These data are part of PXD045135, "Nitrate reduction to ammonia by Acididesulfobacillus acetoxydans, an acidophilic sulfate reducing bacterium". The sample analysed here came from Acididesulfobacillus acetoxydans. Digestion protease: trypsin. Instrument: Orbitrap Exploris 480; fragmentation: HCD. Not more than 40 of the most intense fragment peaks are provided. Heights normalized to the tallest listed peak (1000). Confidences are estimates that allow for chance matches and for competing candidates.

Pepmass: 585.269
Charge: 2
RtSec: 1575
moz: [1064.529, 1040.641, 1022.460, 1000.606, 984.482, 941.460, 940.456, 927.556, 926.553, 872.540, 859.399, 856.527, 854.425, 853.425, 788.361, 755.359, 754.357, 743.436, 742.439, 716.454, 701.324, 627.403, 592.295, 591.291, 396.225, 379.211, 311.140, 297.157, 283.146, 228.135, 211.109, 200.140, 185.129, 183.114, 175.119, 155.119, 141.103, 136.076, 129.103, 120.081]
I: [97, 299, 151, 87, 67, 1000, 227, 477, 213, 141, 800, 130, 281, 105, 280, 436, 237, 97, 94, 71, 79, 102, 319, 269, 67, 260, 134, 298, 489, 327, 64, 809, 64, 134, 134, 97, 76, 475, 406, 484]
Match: FYASDYFTR 99%
Calculated mass: 1168.5189 Da
Share of listed intensity explained: 29%
Backbone bonds with an ion: 5 of 8
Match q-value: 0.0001
Protein: Glutamine--tRNA ligase (glnS, A0A8S0VX68)
Precursor neutral mass: 1168.523 Da
Order taken from the database: D5-T8
Assignments: 859.399: y7; 283.146: a2; 120.081: Imm-F; 136.076: Imm-Y; 788.361: y6; 1022.460: y8; 311.140: b2; 175.119: y1; 701.324: y5
Another precursor seems to contribute: NLSVYPDFGR (2+), giving 228.135: b2; 379.211: y3; 591.291: y5; 754.357: y6; 853.425: y7; 940.456: y8